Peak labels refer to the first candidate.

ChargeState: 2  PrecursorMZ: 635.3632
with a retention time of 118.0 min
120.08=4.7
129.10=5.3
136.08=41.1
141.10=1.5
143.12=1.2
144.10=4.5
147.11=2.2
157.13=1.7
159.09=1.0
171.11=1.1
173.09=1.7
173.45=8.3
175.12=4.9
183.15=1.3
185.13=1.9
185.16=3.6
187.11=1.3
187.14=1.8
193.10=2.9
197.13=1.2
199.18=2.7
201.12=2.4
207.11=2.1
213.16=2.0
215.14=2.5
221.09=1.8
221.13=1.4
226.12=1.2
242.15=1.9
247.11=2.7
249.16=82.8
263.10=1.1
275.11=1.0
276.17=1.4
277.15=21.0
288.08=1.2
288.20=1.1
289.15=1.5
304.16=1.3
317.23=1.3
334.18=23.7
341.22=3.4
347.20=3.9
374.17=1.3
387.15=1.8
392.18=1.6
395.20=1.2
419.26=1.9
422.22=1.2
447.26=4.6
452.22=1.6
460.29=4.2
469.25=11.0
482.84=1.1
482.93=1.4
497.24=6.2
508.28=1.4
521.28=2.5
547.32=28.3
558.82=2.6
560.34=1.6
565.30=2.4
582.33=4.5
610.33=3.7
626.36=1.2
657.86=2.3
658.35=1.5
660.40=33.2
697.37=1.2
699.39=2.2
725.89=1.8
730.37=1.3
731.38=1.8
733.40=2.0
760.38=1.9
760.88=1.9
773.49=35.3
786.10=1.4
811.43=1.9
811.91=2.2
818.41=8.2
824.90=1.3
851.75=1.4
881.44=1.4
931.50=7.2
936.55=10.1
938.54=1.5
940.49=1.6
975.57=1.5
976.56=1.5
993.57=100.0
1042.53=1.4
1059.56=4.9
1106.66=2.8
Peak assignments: {"y1 +R": 175.12, "y2 +T": 276.17, "y3 +A": 347.20, "y4 +I": 460.29, "y5 +S": 547.32, "y6 +I": 660.40, "y7 +L": 773.49, "y8 +Y": 936.55, "y9 +G": 993.57, "y10 +I": 1106.66, "b2 +YI": 277.15, "b3 +G": 334.18, "b4 +Y": 497.24, "b5 +L": 610.33, "y9-H2O": 975.57, "b9-H2O": 976.56, "a2": 249.16, "a4": 469.25, "a5": 582.33, "parent-H2O++": 626.36, "internal-IA-CO": 157.13, "internal-AT": 173.09, "internal-IA": 185.13, "internal-GY-CO": 193.10, "internal-IS": 201.12, "internal-GY": 221.09, "internal-IGYL": 447.26, "imm. Y": 136.08}
Candidates, best first:
- YIGYLISIATR (prob. 99%)
Modified residues: none | Calculated monoisotopic mass: 1268.7129 Da | Precursor error: -0.8 ppm | Explained intensity: 75% | Cleavages seen: 10 of 10 | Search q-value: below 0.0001 | Measured neutral mass: 1268.712 Da | Order not shown by the fragments: none
Probably mixed in: VLQLSQWLER, 2+, precursor 636.36. Ions: b2 213.16, y2 304.16, b3 341.22, y5 731.38, y6 818.41, y7 931.50, y8 1059.56

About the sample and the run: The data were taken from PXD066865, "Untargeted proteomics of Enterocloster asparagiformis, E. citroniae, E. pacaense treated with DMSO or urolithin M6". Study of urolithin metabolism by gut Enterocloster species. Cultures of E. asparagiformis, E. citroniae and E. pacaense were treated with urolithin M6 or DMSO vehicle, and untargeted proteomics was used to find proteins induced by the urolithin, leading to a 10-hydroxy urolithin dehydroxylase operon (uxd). Sample conditions: material: cell lysate; treatment: vehicle (DMSO); time: 4 h. Cleaved with trypsin. Data acquired on Orbitrap Fusion.